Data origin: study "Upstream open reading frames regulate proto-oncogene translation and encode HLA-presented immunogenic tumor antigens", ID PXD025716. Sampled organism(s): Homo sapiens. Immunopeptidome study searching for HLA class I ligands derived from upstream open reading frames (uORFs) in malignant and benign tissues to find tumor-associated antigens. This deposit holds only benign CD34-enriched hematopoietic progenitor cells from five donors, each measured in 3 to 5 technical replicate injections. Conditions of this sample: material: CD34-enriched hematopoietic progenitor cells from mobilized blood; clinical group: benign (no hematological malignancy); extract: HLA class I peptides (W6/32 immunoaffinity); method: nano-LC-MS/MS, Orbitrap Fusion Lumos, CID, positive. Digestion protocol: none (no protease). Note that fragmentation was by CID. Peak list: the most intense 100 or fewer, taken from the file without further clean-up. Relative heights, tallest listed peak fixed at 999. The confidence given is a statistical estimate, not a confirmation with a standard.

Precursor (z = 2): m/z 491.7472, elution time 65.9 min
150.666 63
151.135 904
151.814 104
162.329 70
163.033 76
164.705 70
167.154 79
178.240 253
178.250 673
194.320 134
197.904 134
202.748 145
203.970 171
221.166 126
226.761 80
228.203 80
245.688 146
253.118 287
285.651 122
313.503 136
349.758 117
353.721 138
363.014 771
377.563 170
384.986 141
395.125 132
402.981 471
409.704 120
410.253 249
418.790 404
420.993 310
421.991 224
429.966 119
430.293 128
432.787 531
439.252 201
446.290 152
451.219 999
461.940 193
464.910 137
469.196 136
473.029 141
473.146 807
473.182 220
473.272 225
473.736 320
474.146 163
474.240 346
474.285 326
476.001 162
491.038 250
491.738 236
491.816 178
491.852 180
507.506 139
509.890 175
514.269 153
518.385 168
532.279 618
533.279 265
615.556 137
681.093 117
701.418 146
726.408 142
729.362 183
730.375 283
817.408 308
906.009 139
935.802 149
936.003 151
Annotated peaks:
- 253.12: y2
- 451.22: y4
- 532.28: b5
- 730.38: b7
- 817.41: b8
- 514.27: b5-18
- 533.28: b5 iso1
Assignment: APYSLPTSF, 0.85
PTMs: none; Molecular formula: C47H67N9O14; Precursor mass error: -0.9 ppm; Bond coverage: 3 of 8; Order taken from the database: A1-L5, P6-T7